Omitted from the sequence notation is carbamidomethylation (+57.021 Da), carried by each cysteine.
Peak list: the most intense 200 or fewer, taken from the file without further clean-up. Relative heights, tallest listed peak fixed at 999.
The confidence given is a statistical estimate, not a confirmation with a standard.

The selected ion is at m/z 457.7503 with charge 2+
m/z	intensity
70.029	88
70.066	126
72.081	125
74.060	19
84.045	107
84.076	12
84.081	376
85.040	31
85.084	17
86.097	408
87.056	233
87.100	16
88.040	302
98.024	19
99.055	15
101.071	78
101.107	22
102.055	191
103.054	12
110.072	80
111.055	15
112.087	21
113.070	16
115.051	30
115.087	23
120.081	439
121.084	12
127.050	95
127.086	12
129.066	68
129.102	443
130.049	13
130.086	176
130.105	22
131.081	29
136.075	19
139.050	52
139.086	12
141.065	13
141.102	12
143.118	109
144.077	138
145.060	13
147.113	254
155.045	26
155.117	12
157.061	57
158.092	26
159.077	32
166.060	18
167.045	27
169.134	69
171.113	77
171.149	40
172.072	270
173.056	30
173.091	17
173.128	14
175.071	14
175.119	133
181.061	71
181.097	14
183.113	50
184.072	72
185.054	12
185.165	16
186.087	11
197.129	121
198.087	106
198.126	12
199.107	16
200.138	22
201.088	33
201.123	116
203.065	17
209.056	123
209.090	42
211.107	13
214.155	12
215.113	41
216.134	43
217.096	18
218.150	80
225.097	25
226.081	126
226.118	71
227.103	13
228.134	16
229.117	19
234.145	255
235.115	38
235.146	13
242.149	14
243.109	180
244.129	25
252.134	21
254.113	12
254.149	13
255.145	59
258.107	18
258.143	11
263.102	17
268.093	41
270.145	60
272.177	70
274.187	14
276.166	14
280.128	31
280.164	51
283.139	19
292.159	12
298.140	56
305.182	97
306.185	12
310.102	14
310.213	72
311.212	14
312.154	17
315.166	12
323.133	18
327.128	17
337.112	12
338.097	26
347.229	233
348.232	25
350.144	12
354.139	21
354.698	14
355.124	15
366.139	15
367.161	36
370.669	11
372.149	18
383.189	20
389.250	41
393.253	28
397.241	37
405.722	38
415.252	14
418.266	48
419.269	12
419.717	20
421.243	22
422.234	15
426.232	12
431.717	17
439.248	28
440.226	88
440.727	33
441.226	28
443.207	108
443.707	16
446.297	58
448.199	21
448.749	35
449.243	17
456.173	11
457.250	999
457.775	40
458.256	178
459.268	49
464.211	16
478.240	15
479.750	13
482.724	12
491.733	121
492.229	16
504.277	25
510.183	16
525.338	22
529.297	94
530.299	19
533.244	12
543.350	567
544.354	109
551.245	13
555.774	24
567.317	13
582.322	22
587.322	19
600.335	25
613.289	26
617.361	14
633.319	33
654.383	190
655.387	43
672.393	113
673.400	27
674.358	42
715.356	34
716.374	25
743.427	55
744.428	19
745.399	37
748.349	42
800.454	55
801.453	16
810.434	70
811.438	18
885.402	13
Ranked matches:
1. NGAEPVLSK (prob. 99%)
Precursor error: -0.9 ppm; Intensity explained: 50%; Backbone bonds with an ion: 8 of 8; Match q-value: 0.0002; Protein match: beta-galactosidase (PBR_1965, D8DWD5)
Peak assignments: 147.113 [y1] | 234.145 [y2] | 347.229 [y3] | 446.297 [y4] | 543.350 [y5] | 272.177 [y5 2+] | 672.393 [y6] | 743.427 [y7] | 800.454 [y8] | 172.072 [b2] | 243.109 [b3] | 372.149 [b4] | 129.102 [y1-H2O] | 130.086 [y1-NH3] | 216.134 [y2-H2O] | 525.338 [y5-H2O] | 654.383 [y6-H2O] | 155.045 [b2-NH3] | 225.097 [b3-H2O] | 226.081 [b3-NH3] | 354.139 [b4-H2O] | 355.124 [b4-NH3] | 551.245 [b6-NH3] | 87.056 [a1] | 144.077 [a2] | 215.113 [a3] | 448.749 [precursor-H2O 2+] | 101.071 [GA-CO internal] | 129.066 [GA internal] | 169.134 [PV-CO internal] | 173.091 [AE-CO internal] | 173.128 [LS-CO internal] | 183.113 [LS-H2O internal] | 197.129 [PV internal] | 199.107 [EP-CO internal] | 201.088 [AE internal] | 201.123 [LS internal] | 209.090 [EP-H2O internal] | 227.103 [EP internal] | 258.107 [GAE internal] | 280.128 [AEP-H2O internal] | 298.140 [AEP internal] | 310.213 [PVL internal] | 70.066 [immonium P] | 72.081 [immonium V] | 84.045 [immonium E-H2O] | 84.081 [immonium K-NH3] | 86.097 [immonium L/I] | 101.107 [immonium K] | 102.055 [immonium E] | 85.084 [immonium K-NH3 iso1] | 87.100 [immonium L/I iso1] | 130.105 [y1-H2O iso1] | 235.146 [y2 iso1] | 348.232 [y3 iso1] | 544.354 [y5 iso1] | 655.387 [y6-H2O iso1] | 673.400 [y6 iso1] | 744.428 [y7 iso1] | 801.453 [y8 iso1]

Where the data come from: Material from Segatella baroniae B14 was analysed. Conditions of this sample: strain: B14; material: cells; medium: M2-B. Enzyme used for proteolysis: trypsin. Fragment spectra were generated by HCD and measured on Q Exactive HF.